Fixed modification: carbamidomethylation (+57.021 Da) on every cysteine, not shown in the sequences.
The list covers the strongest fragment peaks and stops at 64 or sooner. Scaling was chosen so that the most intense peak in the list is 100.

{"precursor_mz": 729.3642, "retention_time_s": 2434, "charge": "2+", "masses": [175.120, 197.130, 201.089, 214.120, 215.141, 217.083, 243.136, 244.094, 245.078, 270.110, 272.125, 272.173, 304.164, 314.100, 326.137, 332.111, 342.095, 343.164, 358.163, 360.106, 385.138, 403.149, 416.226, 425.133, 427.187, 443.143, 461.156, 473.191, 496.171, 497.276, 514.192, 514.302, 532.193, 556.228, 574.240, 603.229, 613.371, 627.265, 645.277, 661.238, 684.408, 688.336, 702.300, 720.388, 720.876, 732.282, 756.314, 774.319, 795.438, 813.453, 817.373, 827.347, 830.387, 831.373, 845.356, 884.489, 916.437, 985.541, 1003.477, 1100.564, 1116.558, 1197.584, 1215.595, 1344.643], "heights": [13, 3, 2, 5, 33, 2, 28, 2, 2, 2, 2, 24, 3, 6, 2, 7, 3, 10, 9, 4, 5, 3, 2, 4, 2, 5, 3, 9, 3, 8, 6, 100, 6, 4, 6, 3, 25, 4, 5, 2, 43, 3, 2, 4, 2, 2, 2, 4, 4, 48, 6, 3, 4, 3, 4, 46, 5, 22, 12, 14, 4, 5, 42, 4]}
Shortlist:
1. LEDDTAEAVPLER	99%
Modified residues: none | Calculated monoisotopic mass: 1456.7046 Da | Error: +6.4 ppm | From protein: Arylsulfatase G (ARSG, Q96EG1) | Protein positions: 458-470 | Protein's organism: Homo sapiens | Measured neutral mass: 1456.714 Da | Order not shown by the fragments: P10-L11
Assignments:
* 514.302 = y4
* 813.453 = y7
* 884.489 = y8
* 684.408 = y6
* 1215.595 = y11
* 215.141 = a2
* 243.136 = b2
* 613.371 = y5
* 985.541 = y9
* 1100.564 = y10
* 175.120 = y1
* 358.163 = b3
* 473.191 = b4
* 497.276 = y4-NH3
* 332.111 = int DDT
* 574.240 = b5
* 314.100 = int DDT-H2O
* 645.277 = b6
* 1197.584 = y11-H2O
* 1344.643 = y12
* 627.265 = b6-H2O
* 360.106 = int EDD
* 556.228 = b5-H2O
* 845.356 = b8
* 774.319 = b7
* 795.438 = y7-H2O
* 461.156 = int EDDT
* 403.149 = int DDTA
* 342.095 = int EDD-H2O
* 827.347 = b8-H2O
* 197.130 = int VP
* 304.164 = y2
* 756.314 = b7-H2O
* 217.083 = int DT
* 245.078 = int ED
* 272.125 = int AEA
* 201.089 = int AE

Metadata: Sampled organism(s): Homo sapiens. Fragment ions were generated by HCD.